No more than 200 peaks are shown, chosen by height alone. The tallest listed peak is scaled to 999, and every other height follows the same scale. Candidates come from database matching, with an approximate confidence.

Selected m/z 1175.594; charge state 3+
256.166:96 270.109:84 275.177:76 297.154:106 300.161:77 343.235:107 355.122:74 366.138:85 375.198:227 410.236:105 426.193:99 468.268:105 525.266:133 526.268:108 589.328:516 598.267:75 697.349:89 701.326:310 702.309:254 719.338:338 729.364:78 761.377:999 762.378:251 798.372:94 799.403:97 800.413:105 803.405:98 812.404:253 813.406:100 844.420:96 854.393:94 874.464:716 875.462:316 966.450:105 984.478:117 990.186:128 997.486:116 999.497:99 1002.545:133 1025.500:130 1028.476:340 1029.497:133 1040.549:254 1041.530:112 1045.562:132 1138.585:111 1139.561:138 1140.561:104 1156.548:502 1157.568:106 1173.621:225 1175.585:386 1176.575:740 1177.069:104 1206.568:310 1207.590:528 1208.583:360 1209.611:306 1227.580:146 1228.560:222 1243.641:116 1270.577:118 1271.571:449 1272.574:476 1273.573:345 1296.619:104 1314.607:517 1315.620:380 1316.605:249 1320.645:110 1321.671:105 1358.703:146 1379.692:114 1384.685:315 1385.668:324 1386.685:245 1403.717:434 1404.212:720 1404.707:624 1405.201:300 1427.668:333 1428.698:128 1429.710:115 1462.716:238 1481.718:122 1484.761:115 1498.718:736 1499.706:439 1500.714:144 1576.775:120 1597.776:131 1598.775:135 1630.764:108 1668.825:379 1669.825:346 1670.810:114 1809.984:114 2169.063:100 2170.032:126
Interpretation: FTQGEGVPQAIDIC[Carbamidomethyl]GGLIAVALSAQTDTNEGHVR (90%)
Mods: carbamidomethylation on C14 | Chemical formula: C150H242N44O52S | Calculated monoisotopic mass: 3523.7365 Da | Explained intensity: 39% | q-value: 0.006 | From protein: Choice-of-anchor I domain-containing protein (DPMN_115196, A0A9D4KM07) | Order taken from the database: F1-V7, P8-I13, C14-G16, T26-D27, T28-E30, G31-R34
Labelled peaks: y14 (1498.72) | y27^2 isotope (1404.21) | y27^2 2nd isotope (1404.71) | y12 (1314.61) | y10 (1156.55) | y27^2 (1403.72) | parent^3 (1175.59) | y12 isotope (1315.62) | y16 (1668.83) | y16 isotope (1669.83) | y9 (1028.48) | b7 (719.34) | y13 (1427.67) | b7-H2O (701.33) | y27^2 3rd isotope (1405.20) | b7-NH3 (702.31) | y7 (812.40) | y11 (1227.58) | y15 isotope (1598.78) | internal-PQAID (525.27) | y15 (1597.78) | y14-NH3 (1481.72) | b10-H2O (997.49) | b16 (1630.76) | internal-PQA (297.15) | y4 (468.27) | y12-H2O (1296.62) | y7 isotope (813.41) | y21 (2169.06) | y15^2 (799.40) | b8-H2O (798.37)

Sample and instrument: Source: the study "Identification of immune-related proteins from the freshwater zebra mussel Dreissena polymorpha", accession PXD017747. Source organism: Dreissena polymorpha. Peptides were produced with trypsin as the protease. Instrument of acquisition: Q Exactive HF.